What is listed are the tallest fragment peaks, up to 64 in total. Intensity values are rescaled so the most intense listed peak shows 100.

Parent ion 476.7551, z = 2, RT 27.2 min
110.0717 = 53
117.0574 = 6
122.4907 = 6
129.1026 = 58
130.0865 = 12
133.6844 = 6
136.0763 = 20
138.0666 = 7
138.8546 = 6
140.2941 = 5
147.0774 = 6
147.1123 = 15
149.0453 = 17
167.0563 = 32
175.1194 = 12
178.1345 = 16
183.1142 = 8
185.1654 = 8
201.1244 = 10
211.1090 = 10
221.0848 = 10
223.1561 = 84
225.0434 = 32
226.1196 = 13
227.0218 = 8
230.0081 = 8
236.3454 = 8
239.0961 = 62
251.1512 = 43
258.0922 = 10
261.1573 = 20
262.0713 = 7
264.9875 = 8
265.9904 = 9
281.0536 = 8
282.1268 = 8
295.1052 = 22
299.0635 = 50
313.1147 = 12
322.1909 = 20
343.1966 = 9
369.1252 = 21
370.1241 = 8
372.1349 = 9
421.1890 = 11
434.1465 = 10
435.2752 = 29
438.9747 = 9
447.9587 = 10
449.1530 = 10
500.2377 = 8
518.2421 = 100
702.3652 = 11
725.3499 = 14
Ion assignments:
147.11 → y1
261.16 → y2
421.19 → y3
518.24 → y4
702.37 → y6
251.15 → b2
322.19 → b3
435.28 → b4
129.10 → y1-18
130.09 → y1-17
223.16 → a2
372.13 → internal PC[Carbamidomethyl]N
110.07 → H immonium
Leading candidate: HIAIPC[Carbamidomethyl]NK (99%)
Mods: carbamidomethylation on C6
Chemical formula: C41H69N13O11S
Error: -0.4 ppm
Bonds covered: 6 of 7
Measured neutral mass: 951.496 Da
Residues the ladder does not order: H1-I2

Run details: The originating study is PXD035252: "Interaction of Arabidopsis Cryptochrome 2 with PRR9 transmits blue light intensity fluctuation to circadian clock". The sample under study is from Arabidopsis thaliana. Recorded for this sample: genotype: PRR9:PRR9-GFP transgenic; material: seedlings; treatment: blue light 40 µmol m-2 s-1; time: 5 h blue light from ZT0 (ZT5); medium: MS medium with 3% sucrose; extract: GFP-Trap immunoprecipitation of PRR9-GFP, on-bead trypsin digest. Enzyme used for proteolysis: trypsin. Fragment spectra were generated by HCD and measured on Orbitrap Fusion Lumos.